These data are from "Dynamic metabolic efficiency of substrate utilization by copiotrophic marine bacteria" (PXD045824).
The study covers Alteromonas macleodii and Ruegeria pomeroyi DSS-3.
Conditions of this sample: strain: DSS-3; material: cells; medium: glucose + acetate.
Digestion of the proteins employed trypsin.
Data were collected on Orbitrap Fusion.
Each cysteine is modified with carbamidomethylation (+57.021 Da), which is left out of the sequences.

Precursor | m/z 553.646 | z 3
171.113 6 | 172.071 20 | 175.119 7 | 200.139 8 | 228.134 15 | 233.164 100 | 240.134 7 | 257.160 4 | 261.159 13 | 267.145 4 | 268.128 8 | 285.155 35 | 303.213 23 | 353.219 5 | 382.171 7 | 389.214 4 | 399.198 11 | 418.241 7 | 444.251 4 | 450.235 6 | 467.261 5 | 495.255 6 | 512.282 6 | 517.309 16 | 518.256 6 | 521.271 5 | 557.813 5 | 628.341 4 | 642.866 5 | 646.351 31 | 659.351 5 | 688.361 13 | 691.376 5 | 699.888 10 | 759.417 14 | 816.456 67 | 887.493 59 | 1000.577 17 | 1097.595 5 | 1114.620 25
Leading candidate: FINGLNLAGIEVDRK
Match confidence: secure
Chemical formula: C74H123N21O22
Theoretical neutral mass: 1657.9152 Da
Share of listed intensity explained: 82%
Measured neutral mass: 1657.916 Da
Peak assignments:
171.113 6 (internal GL) | 172.071 20 (internal NG) | 175.119 7 (none) | 200.139 8 (internal IN-CO) | 228.134 15 (internal IN) | 233.164 100 (a2) | 240.134 7 (none) | 257.160 4 (none) | 261.159 13 (b2) | 267.145 4 (none) | 268.128 8 (none) | 285.155 35 (internal ING) | 303.213 23 (y2) | 353.219 5 (none) | 382.171 7 (none) | 389.214 4 (none) | 399.198 11 (internal NGLN) | 418.241 7 (y3) | 444.251 4 (y8++) | 450.235 6 (none) | 467.261 5 (none) | 495.255 6 (none) | 512.282 6 (none) | 517.309 16 (y4) | 518.256 6 (none) | 521.271 5 (none) | 557.813 5 (y10++) | 628.341 4 (y5-H2O) | 642.866 5 (y12++) | 646.351 31 (y5) | 659.351 5 (b6) | 688.361 13 (none) | 691.376 5 (y13-NH3++) | 699.888 10 (y13++) | 759.417 14 (none) | 816.456 67 (y7) | 887.493 59 (y8) | 1000.577 17 (y9) | 1097.595 5 (y10-NH3) | 1114.620 25 (y10)